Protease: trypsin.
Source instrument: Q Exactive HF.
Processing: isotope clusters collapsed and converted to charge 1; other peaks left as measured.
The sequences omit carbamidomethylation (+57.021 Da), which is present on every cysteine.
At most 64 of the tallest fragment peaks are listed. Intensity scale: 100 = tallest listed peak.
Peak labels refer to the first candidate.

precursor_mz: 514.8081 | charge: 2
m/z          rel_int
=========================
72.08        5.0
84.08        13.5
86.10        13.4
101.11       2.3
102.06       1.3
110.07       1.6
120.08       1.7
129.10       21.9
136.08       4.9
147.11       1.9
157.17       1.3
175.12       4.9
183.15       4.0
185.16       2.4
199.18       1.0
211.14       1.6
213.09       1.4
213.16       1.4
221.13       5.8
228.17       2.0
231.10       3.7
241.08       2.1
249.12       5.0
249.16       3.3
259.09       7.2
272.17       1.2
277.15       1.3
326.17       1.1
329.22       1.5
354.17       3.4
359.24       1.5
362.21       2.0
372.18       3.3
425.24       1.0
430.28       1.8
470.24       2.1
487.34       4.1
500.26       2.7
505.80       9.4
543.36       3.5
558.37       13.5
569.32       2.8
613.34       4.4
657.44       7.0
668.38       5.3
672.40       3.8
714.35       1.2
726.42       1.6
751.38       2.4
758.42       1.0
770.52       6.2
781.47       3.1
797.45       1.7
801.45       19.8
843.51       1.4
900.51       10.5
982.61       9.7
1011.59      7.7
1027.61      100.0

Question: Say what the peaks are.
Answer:
175.12: y1 +R
359.24: y3 +AL
543.36: y5 +AL
672.40: y6 +E
801.45: y7 +E
900.51: y8 +V
228.17: b2 +KV
211.14: b2-NH3
362.21: b7-H2O^2+
101.11: a1
329.22: a3
505.80: p-H2O^2+
72.08: immonium V
84.08: immonium K-NH3
86.10: immonium L/I
102.06: immonium E

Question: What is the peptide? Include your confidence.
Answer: KVEEALALR (0.95)
Apparently also in the isolation window: EELVAAIRK, 2+, precursor 514.81. Ions: y1 147.11, b2 259.09, b3 372.18, y4 487.34, y5 558.37, y6 657.44, y7 770.52